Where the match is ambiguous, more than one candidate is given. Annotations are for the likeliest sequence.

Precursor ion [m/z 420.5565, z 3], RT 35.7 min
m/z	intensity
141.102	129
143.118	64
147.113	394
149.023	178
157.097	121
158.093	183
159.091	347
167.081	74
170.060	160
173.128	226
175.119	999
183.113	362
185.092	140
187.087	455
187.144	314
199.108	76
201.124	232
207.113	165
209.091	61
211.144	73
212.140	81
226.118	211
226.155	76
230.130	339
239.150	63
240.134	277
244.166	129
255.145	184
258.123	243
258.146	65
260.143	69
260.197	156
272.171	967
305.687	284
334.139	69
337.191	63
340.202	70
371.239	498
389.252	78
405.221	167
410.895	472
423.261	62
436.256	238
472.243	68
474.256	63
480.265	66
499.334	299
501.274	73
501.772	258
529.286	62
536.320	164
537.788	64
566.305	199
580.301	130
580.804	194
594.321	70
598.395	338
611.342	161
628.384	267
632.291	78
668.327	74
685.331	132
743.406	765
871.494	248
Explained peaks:
158.09 → y1-NH3
159.09 → immonium W
175.12 → y1
230.13 → a2
240.13 → internal EK-H2O
255.15 → y2-NH3
258.12 → b2
258.15 → internal EK
260.14 → internal MK
272.17 → y2
305.69 → y5-H2O^2
371.24 → y3
436.26 → y7^2
472.24 → internal DEKV
499.33 → y4
501.77 → y8^2
611.34 → y5-NH3
628.38 → y5
632.29 → b5
743.41 → y6
871.49 → y7
Peptide call: AWMKDEKVPR [firm]
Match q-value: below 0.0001
Taxon: Equus caballus
Stretches of unproven order: A1-W2

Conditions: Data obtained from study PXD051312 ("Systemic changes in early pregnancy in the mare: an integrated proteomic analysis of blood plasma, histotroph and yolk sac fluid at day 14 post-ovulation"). The sample comes from Equus caballus. Proteins were proteolysed with trypsin. The fragmentation method was HCD.